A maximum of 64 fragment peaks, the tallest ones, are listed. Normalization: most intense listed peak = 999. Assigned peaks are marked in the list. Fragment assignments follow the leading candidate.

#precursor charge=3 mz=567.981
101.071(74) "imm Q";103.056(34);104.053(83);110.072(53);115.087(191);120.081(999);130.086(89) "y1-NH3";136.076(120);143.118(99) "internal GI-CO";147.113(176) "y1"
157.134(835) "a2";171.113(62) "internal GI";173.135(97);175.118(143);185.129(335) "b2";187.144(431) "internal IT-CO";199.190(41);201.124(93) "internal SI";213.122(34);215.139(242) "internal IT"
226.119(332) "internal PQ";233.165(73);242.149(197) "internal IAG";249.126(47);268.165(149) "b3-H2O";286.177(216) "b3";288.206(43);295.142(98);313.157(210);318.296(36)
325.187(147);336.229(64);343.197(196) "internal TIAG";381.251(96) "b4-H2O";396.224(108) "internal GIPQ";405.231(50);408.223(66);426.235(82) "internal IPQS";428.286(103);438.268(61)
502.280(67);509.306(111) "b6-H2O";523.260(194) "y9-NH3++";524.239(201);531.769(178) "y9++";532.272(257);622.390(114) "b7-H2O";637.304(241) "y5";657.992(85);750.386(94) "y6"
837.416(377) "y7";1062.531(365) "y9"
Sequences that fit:
1) AITIAGIPQSIIEC[Methylthio]VK [very likely]
Modifications: methylthio (MMTS) blocking on C14
Molecular formula: C75H132N18O22S2
Calculated monoisotopic mass: 1700.9205 Da
Matched intensity: 62%
Cleavages seen: 7 of 15
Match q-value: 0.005
Residues the ladder does not order: A1-I2, I4-I7, P8-Q9, I12-V15

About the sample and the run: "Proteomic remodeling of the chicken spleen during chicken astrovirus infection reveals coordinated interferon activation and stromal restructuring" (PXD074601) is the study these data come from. Taxonomy: Gallus gallus. Conditions of this sample: strain: specific-pathogen-free White Leghorn; material: spleen; time: 4 days post-infection. Digestion: trypsin. MS/MS acquired on Q Exactive.